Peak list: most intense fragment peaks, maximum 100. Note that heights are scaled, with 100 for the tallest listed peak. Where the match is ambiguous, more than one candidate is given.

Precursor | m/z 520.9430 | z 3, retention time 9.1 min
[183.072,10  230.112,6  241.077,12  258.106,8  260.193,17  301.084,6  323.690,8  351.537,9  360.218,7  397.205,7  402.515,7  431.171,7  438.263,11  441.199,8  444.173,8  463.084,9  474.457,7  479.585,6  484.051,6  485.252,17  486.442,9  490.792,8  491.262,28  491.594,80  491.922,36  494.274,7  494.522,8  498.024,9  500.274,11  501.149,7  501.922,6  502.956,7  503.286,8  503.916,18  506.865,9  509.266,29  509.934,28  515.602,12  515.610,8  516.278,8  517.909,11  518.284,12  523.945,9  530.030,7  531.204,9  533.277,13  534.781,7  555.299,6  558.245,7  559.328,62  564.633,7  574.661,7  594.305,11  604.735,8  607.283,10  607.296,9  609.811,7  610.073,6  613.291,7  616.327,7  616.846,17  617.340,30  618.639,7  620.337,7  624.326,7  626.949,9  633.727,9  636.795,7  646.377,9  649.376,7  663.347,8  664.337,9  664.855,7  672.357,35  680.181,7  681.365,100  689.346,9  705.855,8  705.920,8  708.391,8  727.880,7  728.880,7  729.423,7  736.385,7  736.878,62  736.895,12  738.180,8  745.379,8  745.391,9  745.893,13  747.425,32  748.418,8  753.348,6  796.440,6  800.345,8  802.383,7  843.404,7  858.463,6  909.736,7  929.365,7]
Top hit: AQEDLEKTKEELK - high
Formula: C66H113N17O26
Theoretical neutral mass: 1559.8043 Da
Share of listed intensity explained: 33%
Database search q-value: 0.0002
Organism: Mus musculus
Fragment matches: y2 260.193, y5++ 323.690, y7++ 438.263, b4 444.173, y8-NH3++ 494.274, y4-H2O 500.274, y4 518.284, y9++ 559.328, y10++ 616.846, y5 646.377, y11-H2O++ 672.357, y11++ 681.365, y6-H2O 729.423, y12-H2O++ 736.385, y12-NH3++ 736.878, y12++ 745.391, y12++ isotope 745.893, y6 747.425

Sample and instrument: The biological material was derived from Mus musculus. The sample: material: kidney; extract: endogenous peptide extract. Note that the peptides were measured with no protease digestion. Instrument used: timsTOF HT.